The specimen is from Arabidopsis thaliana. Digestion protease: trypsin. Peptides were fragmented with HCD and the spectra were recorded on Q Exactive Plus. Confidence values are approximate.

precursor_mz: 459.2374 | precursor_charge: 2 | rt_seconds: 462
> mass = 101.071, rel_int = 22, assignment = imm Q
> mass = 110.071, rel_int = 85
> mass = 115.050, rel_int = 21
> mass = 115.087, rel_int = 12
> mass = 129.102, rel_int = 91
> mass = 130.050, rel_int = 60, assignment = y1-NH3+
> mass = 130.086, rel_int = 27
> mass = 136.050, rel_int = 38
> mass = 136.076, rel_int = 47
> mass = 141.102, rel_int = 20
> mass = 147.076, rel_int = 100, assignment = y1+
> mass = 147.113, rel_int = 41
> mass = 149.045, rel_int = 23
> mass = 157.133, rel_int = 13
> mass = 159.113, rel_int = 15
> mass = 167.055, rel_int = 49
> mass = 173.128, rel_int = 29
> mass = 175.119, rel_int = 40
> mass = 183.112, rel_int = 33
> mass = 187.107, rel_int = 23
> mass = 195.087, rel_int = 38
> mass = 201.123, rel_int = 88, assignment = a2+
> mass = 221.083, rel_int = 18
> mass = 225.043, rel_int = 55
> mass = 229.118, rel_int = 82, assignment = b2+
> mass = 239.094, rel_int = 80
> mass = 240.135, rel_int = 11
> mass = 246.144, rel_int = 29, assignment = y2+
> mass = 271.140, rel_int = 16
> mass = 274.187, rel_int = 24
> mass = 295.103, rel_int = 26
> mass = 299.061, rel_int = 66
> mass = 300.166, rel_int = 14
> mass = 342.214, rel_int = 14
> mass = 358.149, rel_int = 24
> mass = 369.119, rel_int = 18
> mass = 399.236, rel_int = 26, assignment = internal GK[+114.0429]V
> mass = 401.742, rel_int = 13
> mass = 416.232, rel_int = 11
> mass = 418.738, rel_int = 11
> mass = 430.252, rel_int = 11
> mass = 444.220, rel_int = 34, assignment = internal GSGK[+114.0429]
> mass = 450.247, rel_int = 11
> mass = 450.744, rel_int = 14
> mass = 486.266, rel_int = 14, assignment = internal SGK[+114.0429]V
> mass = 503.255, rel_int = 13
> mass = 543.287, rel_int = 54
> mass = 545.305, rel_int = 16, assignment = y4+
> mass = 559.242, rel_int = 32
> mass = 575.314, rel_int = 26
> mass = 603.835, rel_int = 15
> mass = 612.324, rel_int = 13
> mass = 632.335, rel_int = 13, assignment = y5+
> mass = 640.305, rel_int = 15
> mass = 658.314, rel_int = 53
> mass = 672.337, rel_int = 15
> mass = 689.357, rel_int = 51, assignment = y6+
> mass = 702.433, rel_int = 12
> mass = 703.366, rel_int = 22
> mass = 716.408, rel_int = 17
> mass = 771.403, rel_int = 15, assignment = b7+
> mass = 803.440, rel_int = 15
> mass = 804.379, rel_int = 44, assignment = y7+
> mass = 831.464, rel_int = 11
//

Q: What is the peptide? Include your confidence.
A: IDGSGK[+114.0429]VQ
ID confidence: very high

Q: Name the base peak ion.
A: Ion: y1+. m/z: 147.076. Corresponds to the last residue (Q), charge 1+.